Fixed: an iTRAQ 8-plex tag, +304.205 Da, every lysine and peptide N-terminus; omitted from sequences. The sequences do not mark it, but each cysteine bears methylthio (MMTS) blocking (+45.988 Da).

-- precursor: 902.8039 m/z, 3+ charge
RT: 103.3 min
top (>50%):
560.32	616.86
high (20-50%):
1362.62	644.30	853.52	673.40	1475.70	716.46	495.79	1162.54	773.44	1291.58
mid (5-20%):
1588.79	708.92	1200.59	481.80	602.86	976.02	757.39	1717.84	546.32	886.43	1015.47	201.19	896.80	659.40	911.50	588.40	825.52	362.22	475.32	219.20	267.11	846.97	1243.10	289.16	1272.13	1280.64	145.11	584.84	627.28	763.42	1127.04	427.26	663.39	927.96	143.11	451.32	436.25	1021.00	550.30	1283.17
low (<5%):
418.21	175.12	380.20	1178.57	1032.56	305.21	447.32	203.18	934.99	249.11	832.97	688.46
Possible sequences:
  GLLQHHQIIAEFEEIPEENR (prob. 90%)
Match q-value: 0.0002
Measured neutral mass: 2705.390 Da
Order taken from the database: G1-L2, P16-E17
Explained peaks: 1362.62: y11 | 644.30: y5 | 853.52: b5 | 1475.70: y12 | 716.46: b4 | 495.79: b6++ | 1162.54: y9 | 1291.58: y10 | 1588.79: y13 | 757.39: y6 | 886.43: y7 | 1015.47: y8 | 588.40: b3 | 825.52: a5 | 475.32: b2 | 289.16: y2 | 627.28: y5-NH3 | 427.26: b5++ | 418.21: y3 | 175.12: y1 | 447.32: a2 | 688.46: a4

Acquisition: Species in the dataset: Lupinus albus and Lupinus mutabilis. Recorded for this sample: material: embryonic axes; time: 96 h in vitro culture; medium: Heller medium. The digestion used trypsin. Which instrument? Q Exactive.